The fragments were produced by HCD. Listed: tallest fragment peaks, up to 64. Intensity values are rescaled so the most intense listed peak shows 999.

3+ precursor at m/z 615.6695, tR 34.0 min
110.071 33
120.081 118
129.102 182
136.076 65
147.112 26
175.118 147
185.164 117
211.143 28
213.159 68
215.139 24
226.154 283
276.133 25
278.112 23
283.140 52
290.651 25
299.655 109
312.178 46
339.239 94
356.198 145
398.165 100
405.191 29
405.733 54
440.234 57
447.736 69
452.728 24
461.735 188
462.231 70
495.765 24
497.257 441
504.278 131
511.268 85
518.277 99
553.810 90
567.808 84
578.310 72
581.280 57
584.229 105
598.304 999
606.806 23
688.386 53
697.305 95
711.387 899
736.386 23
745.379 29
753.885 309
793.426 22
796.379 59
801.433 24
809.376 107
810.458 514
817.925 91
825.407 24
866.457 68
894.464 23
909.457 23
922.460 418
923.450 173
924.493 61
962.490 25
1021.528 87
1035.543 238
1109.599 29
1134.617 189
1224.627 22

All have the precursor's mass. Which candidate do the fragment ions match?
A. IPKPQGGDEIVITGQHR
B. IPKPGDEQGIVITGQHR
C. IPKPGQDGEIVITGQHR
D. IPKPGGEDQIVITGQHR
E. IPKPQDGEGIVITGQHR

C

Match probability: 0.99
Peaks accounted for:
175.118 → y1
312.178 → y2
440.234 → y3
497.257 → y4
598.304 → y5
299.655 → y5^2
711.387 → y6
356.198 → y6^2
810.458 → y7
405.733 → y7^2
1109.599 → y10
1224.627 → y11
753.885 → y14^2
817.925 → y15^2
866.457 → y16^2
211.143 → b2
339.239 → b3
736.386 → b7
793.426 → b8
922.460 → b9
461.735 → b9^2
1035.543 → b10
518.277 → b10^2
1134.617 → b11
567.808 → b11^2
581.280 → y5-NH3
290.651 → y5-H2O^2
745.379 → y14-NH3^2
452.728 → b9-H2O^2
894.464 → a9
185.164 → internal IV-CO
213.159 → internal IV
215.139 → internal IT
226.154 → internal PK
283.140 → internal PGQ
398.165 → internal PGQD
584.229 → internal PGQDGE
110.071 → imm. H